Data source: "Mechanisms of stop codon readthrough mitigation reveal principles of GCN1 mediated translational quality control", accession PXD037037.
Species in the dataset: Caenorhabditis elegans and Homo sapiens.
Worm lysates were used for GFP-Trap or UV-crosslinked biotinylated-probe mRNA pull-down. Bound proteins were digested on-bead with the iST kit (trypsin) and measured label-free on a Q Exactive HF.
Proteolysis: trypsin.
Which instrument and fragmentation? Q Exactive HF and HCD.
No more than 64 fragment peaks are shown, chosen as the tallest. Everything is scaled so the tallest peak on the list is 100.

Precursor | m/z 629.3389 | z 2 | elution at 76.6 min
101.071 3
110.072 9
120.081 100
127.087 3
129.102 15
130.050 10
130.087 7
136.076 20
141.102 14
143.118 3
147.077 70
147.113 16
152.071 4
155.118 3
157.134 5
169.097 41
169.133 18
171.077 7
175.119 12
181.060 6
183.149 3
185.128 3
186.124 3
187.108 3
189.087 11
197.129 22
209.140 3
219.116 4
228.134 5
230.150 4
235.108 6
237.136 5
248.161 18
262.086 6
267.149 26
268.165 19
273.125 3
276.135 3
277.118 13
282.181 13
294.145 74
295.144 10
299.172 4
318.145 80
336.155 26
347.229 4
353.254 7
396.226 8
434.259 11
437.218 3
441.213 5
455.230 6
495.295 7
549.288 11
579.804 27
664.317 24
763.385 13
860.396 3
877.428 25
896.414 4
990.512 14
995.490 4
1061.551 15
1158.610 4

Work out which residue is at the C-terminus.
Lysine, K.

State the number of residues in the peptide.
Residue count: 12.

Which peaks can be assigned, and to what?
y1 +K 147.11 | y6 664.32 | y7 +V 763.39 | y8 +N 877.43 | y9 +L 990.51 | b2 +AP 169.10 | b3 +V 268.17 | b5 +LN 495.30 | y1-H2O 129.10 | y1-NH3 130.09 | y8-NH3 860.40 | a2 141.10

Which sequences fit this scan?
APVLNVTSEEAK
Assignment confidence: 99%

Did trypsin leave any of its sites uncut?
Missed sites: 0.

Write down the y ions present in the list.
y1, y6, y7, y8 and y9.